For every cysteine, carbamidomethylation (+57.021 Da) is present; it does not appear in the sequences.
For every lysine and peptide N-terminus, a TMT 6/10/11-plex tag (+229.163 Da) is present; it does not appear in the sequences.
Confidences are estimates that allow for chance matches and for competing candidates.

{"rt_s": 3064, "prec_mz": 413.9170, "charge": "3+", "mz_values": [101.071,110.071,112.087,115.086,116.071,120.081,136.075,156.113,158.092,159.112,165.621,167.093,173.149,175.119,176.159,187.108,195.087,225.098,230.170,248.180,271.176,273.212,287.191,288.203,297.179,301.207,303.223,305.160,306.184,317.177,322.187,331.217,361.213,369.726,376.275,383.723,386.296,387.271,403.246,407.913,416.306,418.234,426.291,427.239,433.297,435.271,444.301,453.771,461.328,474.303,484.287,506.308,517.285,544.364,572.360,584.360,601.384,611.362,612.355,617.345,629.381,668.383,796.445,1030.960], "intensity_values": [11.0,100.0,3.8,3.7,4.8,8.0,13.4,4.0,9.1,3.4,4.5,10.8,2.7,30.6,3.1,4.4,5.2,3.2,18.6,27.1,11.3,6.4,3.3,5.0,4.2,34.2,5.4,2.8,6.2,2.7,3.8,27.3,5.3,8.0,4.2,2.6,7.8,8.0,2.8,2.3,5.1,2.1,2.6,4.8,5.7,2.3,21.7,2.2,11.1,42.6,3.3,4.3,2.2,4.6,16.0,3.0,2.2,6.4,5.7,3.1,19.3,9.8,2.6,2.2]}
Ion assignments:
- 175.119: y1 +R
- 288.203: y2 +I
- 387.271: y3 +V
- 474.303: y4 +S
- 611.362: y5 +H
- 306.184: y5^2
- 668.383: y6 +G
- 796.445: y7 +Q
- 331.217: b1 +T
- 444.301: b2 +L
- 572.360: b3 +Q
- 629.381: b4 +G
- 383.723: b5^2 +H
- 427.239: b6^2 +S
- 158.092: y1-NH3
- 271.176: y2-NH3
- 297.179: y5-H2O^2
- 426.291: b2-H2O
- 612.355: b4-NH3
- 418.234: b6-H2O^2
- 303.223: a1
- 416.306: a2
- 544.364: a3
- 601.384: a4
- 407.913: precursor-H2O^3
- 159.112: SV-CO internal
- 167.093: GH-CO internal
- 187.108: SV internal
- 195.087: GH internal
- 225.098: HS internal
- 101.071: imm(Q)
- 110.071: imm(H)
- 112.087: imm(R-NH3)
- 230.170: tag ion
Rank 1: TLQGHSVIR (high)
PTMs: only the fixed ones
Theoretical neutral mass: 1238.7298 Da
Precursor mass error: -0.5 ppm
Observed mass: 1238.729 Da

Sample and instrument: Source organism: Mus musculus. The proteins underwent trypsin digestion. Note that the data were acquired on Q Exactive with HCD fragmentation.